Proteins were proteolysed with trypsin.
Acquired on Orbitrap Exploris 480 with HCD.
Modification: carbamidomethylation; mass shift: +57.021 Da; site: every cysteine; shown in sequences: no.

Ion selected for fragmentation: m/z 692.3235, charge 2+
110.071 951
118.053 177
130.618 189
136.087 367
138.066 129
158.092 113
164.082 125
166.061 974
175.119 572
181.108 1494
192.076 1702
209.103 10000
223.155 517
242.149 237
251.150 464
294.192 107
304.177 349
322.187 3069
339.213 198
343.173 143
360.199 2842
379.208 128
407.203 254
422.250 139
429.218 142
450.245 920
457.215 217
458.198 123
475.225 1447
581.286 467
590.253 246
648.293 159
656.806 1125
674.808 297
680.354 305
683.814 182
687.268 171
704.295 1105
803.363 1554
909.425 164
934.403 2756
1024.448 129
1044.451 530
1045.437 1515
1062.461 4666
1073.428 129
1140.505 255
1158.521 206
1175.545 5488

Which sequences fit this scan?
AHIQMVNDN[+0.9840]GQR - almost certain, 99%

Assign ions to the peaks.
209.103 is b(2) | 1175.545 is y(10) | 1062.461 is y(9) | 322.187 is b(3) | 360.199 is y(3) | 934.403 is y(8) | 803.363 is y(7) | 1045.437 is y(9)-NH3 | 181.108 is a(2) | 475.225 is y(4) | 656.806 is y(11)^2 | 704.295 is y(6) | 110.071 is immonium H | 450.245 is b(4) | 175.119 is y(1) | 1044.451 is y(9)-H2O | 223.155 is HI-CO internal | 581.286 is b(5) | 251.150 is HI internal | 304.177 is b(3)-H2O | 680.354 is b(6) | 590.253 is y(5) | 242.149 is IQ internal | 457.215 is y(4)-H2O | 1158.521 is y(10)-NH3 | 683.814 is prec-NH3^2 | 687.268 is y(6)-NH3 | 909.425 is b(8) | 648.293 is y(11)-NH3^2 | 343.173 is y(3)-NH3 | 422.250 is a(4) | 1024.448 is b(9) | 379.208 is HIQ internal | 458.198 is y(4)-NH3 | 158.092 is y(1)-NH3 | 294.192 is a(3)

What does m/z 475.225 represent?
m/z 475.225 is y(4): the last 4 residues (NGQR), charge 1+.